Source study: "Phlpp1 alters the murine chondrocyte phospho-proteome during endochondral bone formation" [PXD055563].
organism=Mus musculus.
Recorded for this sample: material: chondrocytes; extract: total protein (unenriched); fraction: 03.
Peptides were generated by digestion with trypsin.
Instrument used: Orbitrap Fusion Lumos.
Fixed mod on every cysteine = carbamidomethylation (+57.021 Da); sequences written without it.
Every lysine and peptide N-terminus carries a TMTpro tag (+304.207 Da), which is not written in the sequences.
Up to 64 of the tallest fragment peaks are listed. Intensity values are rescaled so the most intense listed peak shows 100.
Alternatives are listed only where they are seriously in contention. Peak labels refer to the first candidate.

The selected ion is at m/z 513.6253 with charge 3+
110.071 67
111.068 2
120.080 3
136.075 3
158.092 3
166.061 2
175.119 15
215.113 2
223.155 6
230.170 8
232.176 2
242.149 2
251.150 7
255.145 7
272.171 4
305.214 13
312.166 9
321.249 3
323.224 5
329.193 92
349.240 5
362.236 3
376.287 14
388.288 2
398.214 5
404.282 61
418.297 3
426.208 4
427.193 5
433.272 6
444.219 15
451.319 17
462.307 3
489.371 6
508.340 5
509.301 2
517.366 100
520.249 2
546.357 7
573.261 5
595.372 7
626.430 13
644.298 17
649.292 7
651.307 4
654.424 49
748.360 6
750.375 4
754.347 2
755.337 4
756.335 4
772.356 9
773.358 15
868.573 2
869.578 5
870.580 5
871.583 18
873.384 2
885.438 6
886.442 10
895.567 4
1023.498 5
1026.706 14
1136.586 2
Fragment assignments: 175.119: y1 +R; 272.171: y2 +P; 329.193: y3 +G; 444.219: y4 +N(deam); 573.261: y5 +E; 644.298: y6 +A; 772.356: y7 +Q; 885.438: y8 +I; 404.282: b1 +V; 517.366: b2 +I; 654.424: b3 +H; 895.567: b5 +IQ; 158.092: y1-NH3; 255.145: y2-NH3; 312.166: y3-NH3; 426.208: y4-H2O; 427.193: y4-NH3; 754.347: y7-H2O; 755.337: y7-NH3; 376.287: a1; 489.371: a2; 626.430: a3; 223.155: internal IH-CO; 242.149: internal IQ; 251.150: internal IH; 110.071: imm. H; 305.214: tag ion
Peptide candidates: {"VIHIQAEN(deam)GPR": "very strong, 99%"}
PTMs: deamidation on N8
Elemental formula: C61[13C]7H112N18[15N]2O20
Precursor error: +0.2 ppm
Taxon: Mus musculus